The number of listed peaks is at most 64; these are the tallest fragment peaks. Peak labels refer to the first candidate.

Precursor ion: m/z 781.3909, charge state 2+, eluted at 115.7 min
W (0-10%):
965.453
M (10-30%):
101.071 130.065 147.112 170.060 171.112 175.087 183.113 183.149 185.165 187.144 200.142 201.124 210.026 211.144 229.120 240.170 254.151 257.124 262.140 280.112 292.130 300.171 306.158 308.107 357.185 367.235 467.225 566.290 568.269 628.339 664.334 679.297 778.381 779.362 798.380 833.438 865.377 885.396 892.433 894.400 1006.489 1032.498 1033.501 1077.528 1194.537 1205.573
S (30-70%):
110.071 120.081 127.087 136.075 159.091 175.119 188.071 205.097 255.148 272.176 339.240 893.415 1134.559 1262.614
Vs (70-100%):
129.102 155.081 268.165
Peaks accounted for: 175.119 -> y1 +R; 664.334 -> y5; 778.381 -> y6 +N; 893.415 -> y7 +D; 1006.489 -> y8 +L; 1077.528 -> y9 +A; 1134.559 -> y10 +G; 1205.573 -> y11 +A; 1262.614 -> y12 +G; 300.171 -> b2 +WL; 357.185 -> b3 +G; 272.176 -> a2; 257.124 -> int GAGA; 120.081 -> imm. F; 159.091 -> imm. W
Likeliest peptide: WLGAGALDNVNEFR
Confidence: 0.99
Calculated mass: 1560.7685 Da; Error: -0.8 ppm; Cleavages seen: 9 of 13; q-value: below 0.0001; Protein: PNPLA domain-containing protein (DPMN_088831, A0A9D4KVS8); Protein positions: 55-68; Order not shown by the fragments: W1-L2, V10-F13

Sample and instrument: Sample species: Dreissena rostriformis bugensis. Conditions of this sample: material: digestive gland. Peptides were produced with trypsin as the protease. MS used: Q Exactive HF-X.